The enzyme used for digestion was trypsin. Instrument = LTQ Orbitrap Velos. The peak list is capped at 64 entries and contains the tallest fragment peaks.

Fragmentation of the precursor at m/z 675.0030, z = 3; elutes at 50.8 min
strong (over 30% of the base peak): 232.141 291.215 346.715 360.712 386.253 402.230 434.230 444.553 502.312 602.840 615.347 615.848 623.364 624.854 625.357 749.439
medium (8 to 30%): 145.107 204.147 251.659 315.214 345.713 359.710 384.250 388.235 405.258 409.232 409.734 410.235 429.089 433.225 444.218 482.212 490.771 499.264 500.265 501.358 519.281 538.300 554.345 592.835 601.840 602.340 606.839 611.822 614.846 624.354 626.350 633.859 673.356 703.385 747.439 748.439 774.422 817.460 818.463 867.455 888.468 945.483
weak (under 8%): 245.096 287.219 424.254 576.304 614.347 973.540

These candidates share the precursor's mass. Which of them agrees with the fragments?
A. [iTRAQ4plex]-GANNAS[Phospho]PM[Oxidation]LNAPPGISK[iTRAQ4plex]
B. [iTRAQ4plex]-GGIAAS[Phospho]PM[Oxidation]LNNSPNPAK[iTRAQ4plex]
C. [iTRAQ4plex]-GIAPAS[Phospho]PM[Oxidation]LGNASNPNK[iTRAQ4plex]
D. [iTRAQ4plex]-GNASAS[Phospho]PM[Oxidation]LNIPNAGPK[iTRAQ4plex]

[iTRAQ4plex]-GIAPAS[Phospho]PM[Oxidation]LGNASNPNK[iTRAQ4plex], option C.

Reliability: 99%
Ion assignments:
- 251.659: y_3++
- 287.219: a_2
- 291.215: y_1
- 315.214: b_2
- 386.253: b_3
- 388.235: y_2-NH3
- 405.258: y_2
- 502.312: y_3
- 554.345: b_5
- 623.364: b_6-H3PO4
- 703.385: y_5
- 774.422: y_6
- 867.455: b_8-H3PO4
- 888.468: y_7
- 945.483: y_8